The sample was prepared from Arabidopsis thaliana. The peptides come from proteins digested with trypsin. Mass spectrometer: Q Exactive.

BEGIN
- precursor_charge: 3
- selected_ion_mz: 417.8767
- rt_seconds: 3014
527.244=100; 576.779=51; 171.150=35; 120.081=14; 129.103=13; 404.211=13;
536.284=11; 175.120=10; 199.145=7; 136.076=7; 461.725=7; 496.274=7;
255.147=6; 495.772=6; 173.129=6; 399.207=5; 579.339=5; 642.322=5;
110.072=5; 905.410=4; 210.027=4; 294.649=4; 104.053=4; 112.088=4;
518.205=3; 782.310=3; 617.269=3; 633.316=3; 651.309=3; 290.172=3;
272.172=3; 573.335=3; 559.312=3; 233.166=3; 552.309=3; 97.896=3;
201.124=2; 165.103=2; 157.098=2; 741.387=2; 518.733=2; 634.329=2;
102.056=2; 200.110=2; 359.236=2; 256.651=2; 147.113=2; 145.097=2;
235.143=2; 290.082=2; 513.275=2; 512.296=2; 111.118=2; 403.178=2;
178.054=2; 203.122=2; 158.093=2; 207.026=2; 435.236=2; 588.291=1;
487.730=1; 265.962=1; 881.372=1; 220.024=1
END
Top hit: VVMDRDTYPR (near certain, 99%)
Formula: C53H86N16O17S; Monoisotopic mass: 1250.6078 Da; Precursor mass error: +0.4 ppm
Fragment assignments: {"527.244": "y8++", "576.779": "y9++", "171.150": "a2", "404.211": "y6++", "536.284": "y4", "175.120": "y1", "199.145": "b2", "136.076": "imm Y", "461.725": "y7++", "255.147": "y2-NH3", "905.410": "y7-NH3", "104.053": "imm M", "112.088": "imm R-NH3", "518.205": "internal MDRD", "651.309": "y5", "272.172": "y2", "518.733": "y8-NH3++", "403.178": "internal MDR", "158.093": "y1-NH3", "435.236": "y3"}